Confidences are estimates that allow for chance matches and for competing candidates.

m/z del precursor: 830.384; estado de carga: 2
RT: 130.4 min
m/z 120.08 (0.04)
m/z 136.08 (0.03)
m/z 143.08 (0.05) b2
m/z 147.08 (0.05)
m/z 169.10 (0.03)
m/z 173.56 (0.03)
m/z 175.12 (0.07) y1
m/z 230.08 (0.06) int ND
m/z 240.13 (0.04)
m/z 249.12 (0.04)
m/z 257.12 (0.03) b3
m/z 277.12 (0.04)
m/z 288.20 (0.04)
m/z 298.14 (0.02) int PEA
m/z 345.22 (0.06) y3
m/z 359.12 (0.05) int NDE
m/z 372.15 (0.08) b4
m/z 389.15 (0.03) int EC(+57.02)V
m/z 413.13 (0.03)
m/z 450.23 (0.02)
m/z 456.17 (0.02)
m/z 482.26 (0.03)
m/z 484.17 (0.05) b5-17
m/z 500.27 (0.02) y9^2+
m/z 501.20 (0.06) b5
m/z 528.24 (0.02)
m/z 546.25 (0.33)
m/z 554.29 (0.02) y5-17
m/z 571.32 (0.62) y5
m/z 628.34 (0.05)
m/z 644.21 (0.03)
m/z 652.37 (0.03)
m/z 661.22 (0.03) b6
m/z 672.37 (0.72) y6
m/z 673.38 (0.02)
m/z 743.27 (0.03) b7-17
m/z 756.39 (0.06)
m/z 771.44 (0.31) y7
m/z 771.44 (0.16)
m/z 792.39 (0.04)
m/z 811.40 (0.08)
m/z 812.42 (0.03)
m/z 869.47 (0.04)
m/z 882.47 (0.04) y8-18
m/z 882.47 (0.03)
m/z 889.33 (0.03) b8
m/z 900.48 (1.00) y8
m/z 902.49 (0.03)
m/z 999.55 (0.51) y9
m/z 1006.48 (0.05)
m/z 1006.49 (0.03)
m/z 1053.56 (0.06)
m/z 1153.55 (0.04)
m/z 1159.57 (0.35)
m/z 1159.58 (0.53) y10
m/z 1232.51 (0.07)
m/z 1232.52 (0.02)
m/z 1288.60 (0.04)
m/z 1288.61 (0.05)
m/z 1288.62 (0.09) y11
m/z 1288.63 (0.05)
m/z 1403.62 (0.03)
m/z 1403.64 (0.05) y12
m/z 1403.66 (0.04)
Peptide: AANDEC(+57.02)VEVTPEAVR, probability 99%
Mods: carbamidomethylation on C6
Elemental formula: C67H110N20O27S
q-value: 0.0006
Precursor neutral mass: 1658.753 Da
Peptide ends: one end was not made by the enzyme

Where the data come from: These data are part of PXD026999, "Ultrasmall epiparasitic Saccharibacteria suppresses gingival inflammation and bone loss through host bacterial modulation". The sample under study is from Schaalia odontolytica. Sample details: material: cell wall; medium: brain heart infusion (BHI) broth; time: 24 h growth; extract: mutanolysin-released cell wall proteins. Digestion: trypsin. Source instrument: Orbitrap Fusion.